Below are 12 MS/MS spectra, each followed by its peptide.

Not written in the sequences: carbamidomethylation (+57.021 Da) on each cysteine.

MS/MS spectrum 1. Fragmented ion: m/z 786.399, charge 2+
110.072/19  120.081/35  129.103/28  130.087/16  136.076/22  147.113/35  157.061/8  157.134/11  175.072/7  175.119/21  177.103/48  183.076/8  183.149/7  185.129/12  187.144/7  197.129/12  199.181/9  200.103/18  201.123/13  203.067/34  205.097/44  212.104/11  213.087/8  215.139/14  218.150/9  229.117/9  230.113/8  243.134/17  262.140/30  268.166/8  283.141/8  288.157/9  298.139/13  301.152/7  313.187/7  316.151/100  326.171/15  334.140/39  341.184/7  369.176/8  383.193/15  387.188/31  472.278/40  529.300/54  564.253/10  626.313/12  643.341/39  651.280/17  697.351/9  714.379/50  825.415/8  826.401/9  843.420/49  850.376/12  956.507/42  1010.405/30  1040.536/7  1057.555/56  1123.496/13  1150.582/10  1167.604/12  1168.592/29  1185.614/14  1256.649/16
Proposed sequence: SDLAQTLEANGPLDK [almost certain, 99%]
Peak annotations: y1-H2O (129.103), y1-NH3 (130.087), y1 (147.113), int LA-CO (157.134), a2 (175.072), int LA (185.129), int TL-CO (187.144), int TL-H2O (197.129), int AQ (200.103), int DL-CO (201.123), b2 (203.067), int QT-H2O (212.104), int TL (215.139), int DL (229.117), int QT (230.113), int LE (243.134), y2 (262.140), int GPL (268.166), int AQT-H2O (283.141), a3 (288.157), b3-H2O (298.139), int AQT (301.152), int LAQ (313.187), b3 (316.151), int PLD (326.171), b4-H2O (369.176), int GPLD (383.193), b4 (387.188), y4 (472.278), y5 (529.300), y6-NH3 (626.313), y6 (643.341), y7-NH3 (697.351), y7 (714.379), y8-H2O (825.415), y8-NH3 (826.401), y8 (843.420), y9 (956.507), y10-NH3 (1040.536), y10 (1057.555), y11-H2O (1167.604), y11-NH3 (1168.592), y11 (1185.614), y12 (1256.649)

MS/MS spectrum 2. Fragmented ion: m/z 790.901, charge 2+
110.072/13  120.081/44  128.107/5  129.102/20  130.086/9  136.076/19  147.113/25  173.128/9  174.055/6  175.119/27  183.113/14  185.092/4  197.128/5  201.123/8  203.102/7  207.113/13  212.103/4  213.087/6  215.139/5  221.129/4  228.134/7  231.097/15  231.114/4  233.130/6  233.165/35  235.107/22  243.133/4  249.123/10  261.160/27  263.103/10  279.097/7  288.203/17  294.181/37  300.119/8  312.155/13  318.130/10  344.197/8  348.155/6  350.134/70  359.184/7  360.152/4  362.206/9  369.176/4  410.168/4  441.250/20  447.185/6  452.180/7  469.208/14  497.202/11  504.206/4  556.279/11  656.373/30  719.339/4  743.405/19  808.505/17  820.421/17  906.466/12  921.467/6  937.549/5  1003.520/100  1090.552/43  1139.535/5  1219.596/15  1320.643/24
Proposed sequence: IFTESPYSPAAEIR [almost certain, 99%]
Peak annotations: immonium F (120.081), immonium Y (136.076), y1 (175.119), int SP (185.092), int TE-CO (203.102), int TE-H2O (213.087), int EI-CO (215.139), int FT-CO (221.129), int TE (231.097), int FT-H2O (231.114), a2 (233.165), int EI (243.133), int FT (249.123), b2 (261.160), y2 (288.203), int TES-H2O (300.119), int TES (318.130), b3-H2O (344.197), int SPY (348.155), b3 (362.206), int PAAE (369.176), y6 (656.373), y7 (743.405), y8 (906.466), y9 (1003.520), y10 (1090.552), y11 (1219.596), y12 (1320.643)

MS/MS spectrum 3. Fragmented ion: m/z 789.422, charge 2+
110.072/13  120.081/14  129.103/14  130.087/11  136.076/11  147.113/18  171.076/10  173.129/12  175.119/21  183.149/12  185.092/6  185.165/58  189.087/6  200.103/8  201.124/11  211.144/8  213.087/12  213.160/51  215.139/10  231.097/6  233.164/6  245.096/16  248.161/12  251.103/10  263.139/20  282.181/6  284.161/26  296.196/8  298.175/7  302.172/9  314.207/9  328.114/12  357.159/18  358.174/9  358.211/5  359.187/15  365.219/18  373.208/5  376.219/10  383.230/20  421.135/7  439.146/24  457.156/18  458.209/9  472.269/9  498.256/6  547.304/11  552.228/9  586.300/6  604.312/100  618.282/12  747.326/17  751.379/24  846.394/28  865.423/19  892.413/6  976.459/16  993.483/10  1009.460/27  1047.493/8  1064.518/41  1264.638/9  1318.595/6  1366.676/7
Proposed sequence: VLTSIAQNFPMQTK [almost certain, 99%]
Protein match: UDP-glucose:glycoprotein glucosyltransferase (LOC118262403, A0A9R0CUB4)
Peak annotations: immonium F (120.081), y1-H2O (129.103), y1-NH3 (130.087), y1 (147.113), int TS-H2O (171.076), int SI-CO (173.129), a2 (185.165), int TS (189.087), int AQ (200.103), int SI (201.124), b2 (213.160), int LT (215.139), y2 (248.161), int LTS-H2O (284.161), b3-H2O (296.196), int LTS (302.172), b3 (314.207), int PMQ (357.159), y3-H2O (358.211), int TSIA (373.208), y3 (376.219), b4-H2O (383.230), int PMQT (458.209), y5-H2O (586.300), y5 (604.312), y6 (751.379), y7 (865.423), y8-NH3 (976.459), y8 (993.483), y9-NH3 (1047.493), y9 (1064.518), y11 (1264.638)

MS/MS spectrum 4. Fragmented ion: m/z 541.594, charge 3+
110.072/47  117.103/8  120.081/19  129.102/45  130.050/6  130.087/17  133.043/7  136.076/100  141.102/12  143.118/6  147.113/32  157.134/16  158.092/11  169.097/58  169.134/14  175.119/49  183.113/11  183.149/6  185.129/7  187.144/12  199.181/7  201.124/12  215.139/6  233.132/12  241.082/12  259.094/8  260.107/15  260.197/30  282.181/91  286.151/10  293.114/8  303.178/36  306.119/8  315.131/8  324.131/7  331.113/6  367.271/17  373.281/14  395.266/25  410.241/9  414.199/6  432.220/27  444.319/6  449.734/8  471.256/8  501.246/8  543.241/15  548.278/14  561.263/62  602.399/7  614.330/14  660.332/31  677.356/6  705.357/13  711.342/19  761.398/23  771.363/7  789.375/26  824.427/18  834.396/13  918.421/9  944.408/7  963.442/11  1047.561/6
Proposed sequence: KVQDAYEEVEEQR [almost certain, 99%]
Peak annotations: immonium Y (136.076), y1-NH3 (158.092), y1 (175.119), y2-NH3 (286.151), y2 (303.178), int QDA (315.131), int VQDA (414.199), y3 (432.220), b4 (471.256), y4 (561.263), y5 (660.332), b6 (705.357), y6-H2O (771.363), y6 (789.375), b7 (834.396), y7 (918.421), b8 (963.442)

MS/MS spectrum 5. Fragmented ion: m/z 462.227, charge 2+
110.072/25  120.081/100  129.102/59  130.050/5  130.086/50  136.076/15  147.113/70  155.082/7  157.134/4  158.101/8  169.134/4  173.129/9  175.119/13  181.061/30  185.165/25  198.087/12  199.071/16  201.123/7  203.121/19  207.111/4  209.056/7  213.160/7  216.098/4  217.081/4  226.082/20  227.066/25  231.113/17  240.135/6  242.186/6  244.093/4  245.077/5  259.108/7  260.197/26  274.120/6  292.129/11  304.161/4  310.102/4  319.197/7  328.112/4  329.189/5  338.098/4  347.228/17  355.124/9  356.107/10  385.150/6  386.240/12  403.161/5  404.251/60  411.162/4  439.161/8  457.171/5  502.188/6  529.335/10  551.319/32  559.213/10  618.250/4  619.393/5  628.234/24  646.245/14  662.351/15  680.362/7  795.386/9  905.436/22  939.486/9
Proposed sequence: QDEFGSLK [almost certain, 99%]
Protein match: Nuclear pore complex protein Nup98-Nup96 (LOC118280944, A0A9R0F2A6)
Peak annotations: immonium F (120.081), y1-H2O (129.102), y1-NH3 (130.086), y1 (147.113), int SL-CO (173.129), int SL (201.123), a2 (216.098), int DE-CO (217.081), b2-H2O (226.082), b2-NH3 (227.066), y2-H2O (242.186), b2 (244.093), int DE (245.077), y2 (260.197), int FGS-H2O (274.120), int FGS (292.129), y3 (347.228), b3-H2O (355.124), b3-NH3 (356.107), y4-H2O (386.240), y4 (404.251), b4-H2O (502.188), y5 (551.319), b5-H2O (559.213), b6-H2O (646.245), y6-H2O (662.351), y6 (680.362), y7 (795.386)

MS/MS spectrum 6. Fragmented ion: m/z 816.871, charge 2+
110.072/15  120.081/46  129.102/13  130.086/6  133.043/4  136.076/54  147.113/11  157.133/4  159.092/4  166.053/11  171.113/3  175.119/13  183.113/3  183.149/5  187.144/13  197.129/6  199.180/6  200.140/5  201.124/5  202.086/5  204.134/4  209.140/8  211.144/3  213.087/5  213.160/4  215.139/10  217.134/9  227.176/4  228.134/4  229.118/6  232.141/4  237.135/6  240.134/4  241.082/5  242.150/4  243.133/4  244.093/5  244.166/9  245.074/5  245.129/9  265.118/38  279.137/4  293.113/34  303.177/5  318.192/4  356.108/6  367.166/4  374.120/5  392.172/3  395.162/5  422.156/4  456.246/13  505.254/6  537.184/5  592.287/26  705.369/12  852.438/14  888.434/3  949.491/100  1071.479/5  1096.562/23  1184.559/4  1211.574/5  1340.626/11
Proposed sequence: YEEDFPFISLCGR [almost certain, 99%]
Protein match: UPF0598 protein CG30010 (LOC118273389, A0A9R0DAA1)
Peak annotations: immonium F (120.081), immonium C(cam) (133.043), immonium Y (136.076), y1 (175.119), int IS-H2O (183.113), int IS (201.124), int FP-CO (217.134), y2 (232.141), int FP (245.129), a2 (265.118), b2 (293.113), int EED-H2O (356.108), int EED (374.120), y3 (392.172), b3 (422.156), y4 (505.254), b4 (537.184), y5 (592.287), y6 (705.369), y7 (852.438), y8 (949.491), y9 (1096.562), y10 (1211.574), y11 (1340.626)

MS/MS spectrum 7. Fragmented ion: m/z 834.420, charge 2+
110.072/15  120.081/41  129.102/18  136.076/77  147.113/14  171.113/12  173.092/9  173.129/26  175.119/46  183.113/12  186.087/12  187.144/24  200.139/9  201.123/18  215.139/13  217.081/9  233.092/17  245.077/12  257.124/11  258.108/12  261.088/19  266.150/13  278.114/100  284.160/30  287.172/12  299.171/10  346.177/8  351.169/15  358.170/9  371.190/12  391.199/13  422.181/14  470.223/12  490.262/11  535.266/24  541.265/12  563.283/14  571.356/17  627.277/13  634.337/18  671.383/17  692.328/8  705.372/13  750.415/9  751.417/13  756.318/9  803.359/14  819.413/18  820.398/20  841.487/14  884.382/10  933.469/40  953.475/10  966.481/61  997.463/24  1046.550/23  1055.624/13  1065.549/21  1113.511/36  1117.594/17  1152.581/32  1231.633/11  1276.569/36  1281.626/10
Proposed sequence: LSTANAIIQEFEGM(ox)K [almost certain, 99%]
Protein match: Putative tRNA (cytidine(32)/guanosine(34)-2'-O)-methyltransferase (LOC118269186, A0A2H1VBJ4)
Peak annotations: immonium F (120.081), y1-H2O (129.102), y1 (147.113), a2 (173.129), b2-H2O (183.113), b2 (201.123), int ANA (257.124), b3-H2O (284.160), y3-CH4SO (287.172), int NAI (299.171), y3 (351.169), int TANA (358.170), int IQE (371.190), b5-NH3 (470.223), b6-NH3 (541.265), y5-CH4SO (563.283), y5 (627.277), y6-CH4SO (692.328), y6 (756.318), y7 (884.382), y8-CH4SO (933.469), y8 (997.463), y9-CH4SO (1046.550), y10-CH4SO (1117.594), y11-CH4SO (1231.633)

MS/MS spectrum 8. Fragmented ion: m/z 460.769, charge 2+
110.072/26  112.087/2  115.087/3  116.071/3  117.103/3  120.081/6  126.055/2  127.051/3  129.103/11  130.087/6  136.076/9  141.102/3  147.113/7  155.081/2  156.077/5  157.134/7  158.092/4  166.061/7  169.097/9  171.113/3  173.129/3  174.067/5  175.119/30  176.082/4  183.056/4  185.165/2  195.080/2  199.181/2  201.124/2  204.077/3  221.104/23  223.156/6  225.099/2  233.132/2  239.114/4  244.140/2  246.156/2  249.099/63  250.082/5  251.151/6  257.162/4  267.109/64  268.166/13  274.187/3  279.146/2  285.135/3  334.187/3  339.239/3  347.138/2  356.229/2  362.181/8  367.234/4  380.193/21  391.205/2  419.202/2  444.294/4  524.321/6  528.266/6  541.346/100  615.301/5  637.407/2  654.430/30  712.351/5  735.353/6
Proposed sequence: EHLPAVVR [almost certain, 98%]
Peak annotations: immonium H (110.072), immonium R-NH3 (112.087), int PA-CO (141.102), y1-NH3 (158.092), int PA (169.097), int AV (171.113), y1 (175.119), int HL-CO (223.156), a2 (239.114), b2-H2O (249.099), int HL (251.151), y2-NH3 (257.162), b2 (267.109), int PAV (268.166), y2 (274.187), y3-NH3 (356.229), b3-H2O (362.181), int PAVV (367.234), b3 (380.193), y4 (444.294), y5-NH3 (524.321), y5 (541.346), y6-NH3 (637.407), y6 (654.430)

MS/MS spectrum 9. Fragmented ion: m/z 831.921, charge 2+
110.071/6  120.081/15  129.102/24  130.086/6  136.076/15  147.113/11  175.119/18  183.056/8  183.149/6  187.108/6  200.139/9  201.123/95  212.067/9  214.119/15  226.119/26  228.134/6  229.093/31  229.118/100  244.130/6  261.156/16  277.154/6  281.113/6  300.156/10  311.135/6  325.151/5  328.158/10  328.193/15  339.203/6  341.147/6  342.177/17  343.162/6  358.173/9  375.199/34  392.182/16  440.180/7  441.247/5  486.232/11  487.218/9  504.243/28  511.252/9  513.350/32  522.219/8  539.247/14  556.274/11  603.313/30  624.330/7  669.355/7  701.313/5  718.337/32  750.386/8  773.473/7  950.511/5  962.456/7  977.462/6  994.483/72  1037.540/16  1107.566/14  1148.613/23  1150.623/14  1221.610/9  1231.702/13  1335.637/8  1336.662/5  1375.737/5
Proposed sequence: DLVNNIYLDVENNK [almost certain, 99%]
Peak annotations: y1-H2O (129.102), y1-NH3 (130.086), immonium Y (136.076), y1 (147.113), int NI-CO (200.139), a2 (201.123), int VN (214.119), int NI (228.134), int NN (229.093), b2 (229.118), y2-NH3 (244.130), y2 (261.156), int IY (277.154), int VEN-H2O (325.151), int NNI (342.177), int VEN (343.162), y3-NH3 (358.173), y3 (375.199), int YLD (392.182), int LVNN (441.247), y4-H2O (486.232), y4-NH3 (487.218), y4 (504.243), b5-NH3 (539.247), b5 (556.274), y5 (603.313), b6 (669.355), y6-NH3 (701.313), y6 (718.337), y8-NH3 (977.462), y8 (994.483), y9 (1107.566), y10 (1221.610)

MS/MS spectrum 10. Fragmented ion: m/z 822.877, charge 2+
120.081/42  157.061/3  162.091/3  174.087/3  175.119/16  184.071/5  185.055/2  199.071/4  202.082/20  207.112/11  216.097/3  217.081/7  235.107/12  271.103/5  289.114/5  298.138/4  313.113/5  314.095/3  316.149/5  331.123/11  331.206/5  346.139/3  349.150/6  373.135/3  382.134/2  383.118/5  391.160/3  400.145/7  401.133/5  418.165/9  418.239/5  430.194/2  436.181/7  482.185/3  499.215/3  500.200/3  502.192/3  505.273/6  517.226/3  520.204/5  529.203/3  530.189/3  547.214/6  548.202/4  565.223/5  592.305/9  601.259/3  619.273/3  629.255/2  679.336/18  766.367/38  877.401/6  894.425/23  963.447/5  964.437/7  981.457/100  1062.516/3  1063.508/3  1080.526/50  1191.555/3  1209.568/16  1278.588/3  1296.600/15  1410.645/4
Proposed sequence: FSNSEVSQSSSSSGVR [almost certain, 99%]
Peak annotations: immonium F (120.081), int SN-CO (174.087), y1 (175.119), int SN-H2O (184.071), int SE-H2O (199.071), int SN (202.082), a2 (207.112), int SQ (216.097), int SE (217.081), b2 (235.107), int SNS-H2O (271.103), int SNS (289.114), int SEV-H2O (298.138), int NSE-H2O (313.113), int SEV (316.149), int NSE (331.123), y3 (331.206), b3 (349.150), y4 (418.239), int NSEV (430.194), b4 (436.181), y5 (505.273), b5-H2O (547.214), b5-NH3 (548.202), b5 (565.223), y6 (592.305), y7 (679.336), y8 (766.367), y9-NH3 (877.401), y9 (894.425), y10-H2O (963.447), y10-NH3 (964.437), y10 (981.457), y11-H2O (1062.516), y11-NH3 (1063.508), y11 (1080.526), y12-H2O (1191.555), y12 (1209.568), y13-H2O (1278.588), y13 (1296.600), y14 (1410.645)

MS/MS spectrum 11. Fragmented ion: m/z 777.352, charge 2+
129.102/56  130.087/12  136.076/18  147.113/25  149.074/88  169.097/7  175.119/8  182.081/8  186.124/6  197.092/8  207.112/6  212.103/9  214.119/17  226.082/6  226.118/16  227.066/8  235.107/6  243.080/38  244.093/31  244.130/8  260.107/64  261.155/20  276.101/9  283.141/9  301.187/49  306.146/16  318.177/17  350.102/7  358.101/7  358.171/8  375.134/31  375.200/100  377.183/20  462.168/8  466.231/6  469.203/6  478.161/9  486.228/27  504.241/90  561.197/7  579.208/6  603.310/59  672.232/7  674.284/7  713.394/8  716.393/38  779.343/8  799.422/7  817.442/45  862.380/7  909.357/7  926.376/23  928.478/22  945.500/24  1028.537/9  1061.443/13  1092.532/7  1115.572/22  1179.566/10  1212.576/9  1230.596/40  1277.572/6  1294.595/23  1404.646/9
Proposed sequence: MQDSM(ox)QTLVEGGNK [almost certain, 99%]
Peak annotations: y1-H2O (129.102), y1-NH3 (130.087), y1 (147.113), b2-NH3 (243.080), int QD (244.093), y2-NH3 (244.130), b2 (260.107), y2 (261.155), int M(ox)Q (276.101), y3 (318.177), int DSM(ox) (350.102), y4-NH3 (358.171), b3 (375.134), y4 (375.200), b4 (462.168), int QDSM(ox) (478.161), y5-H2O (486.228), y5 (504.241), y6 (603.310), y7 (716.393), y8 (817.442), y9-NH3 (928.478), y9 (945.500), y10-CH4SO (1028.537), y10 (1092.532), y11-CH4SO (1115.572), y11 (1179.566), y12-CH4SO (1230.596), y12-NH3 (1277.572), y12 (1294.595), y13-H2O (1404.646)

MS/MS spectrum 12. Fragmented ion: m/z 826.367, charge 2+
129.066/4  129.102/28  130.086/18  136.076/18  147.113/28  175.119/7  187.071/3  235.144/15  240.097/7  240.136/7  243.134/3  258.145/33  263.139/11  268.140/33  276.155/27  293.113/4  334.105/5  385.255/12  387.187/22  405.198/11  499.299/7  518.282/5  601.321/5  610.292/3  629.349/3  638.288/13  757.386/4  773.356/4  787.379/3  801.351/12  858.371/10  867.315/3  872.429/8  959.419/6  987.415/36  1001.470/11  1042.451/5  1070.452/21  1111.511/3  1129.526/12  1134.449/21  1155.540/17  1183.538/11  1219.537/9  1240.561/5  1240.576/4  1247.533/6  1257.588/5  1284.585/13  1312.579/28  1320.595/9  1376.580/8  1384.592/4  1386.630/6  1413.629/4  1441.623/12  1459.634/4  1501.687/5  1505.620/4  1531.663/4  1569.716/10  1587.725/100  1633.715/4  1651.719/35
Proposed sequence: (pyro)-QRPGSEYGEM(ox)IEEK [almost certain, 99%]
Peak annotations: y1-H2O (129.102), y1-NH3 (130.086), immonium Y (136.076), y1 (147.113), y2-H2O (258.145), b2 (268.140), y2 (276.155), int GEM(ox) (334.105), y3-H2O (387.187), y3 (405.198), y4 (518.282), y5-CH4SO (601.321), a6 (610.292), b6 (638.288), a7 (773.356), y7-CH4SO (787.379), b7 (801.351), b8 (858.371), a9 (959.419), b9 (987.415), b10-CH4SO (1070.452), b10 (1134.449), b11-CH4SO (1183.538), a11 (1219.537), b11 (1247.533), b12-CH4SO (1312.579), y12-CH4SO (1320.595), b12 (1376.580), y12 (1384.592), b13-CH4SO (1441.623), b13 (1505.620), parent (1651.719)

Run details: Organisms in this study: Spodoptera frugiperda and Trichoplusia ni. Digested with trypsin. Note that fragments of known charge are reported as if singly charged.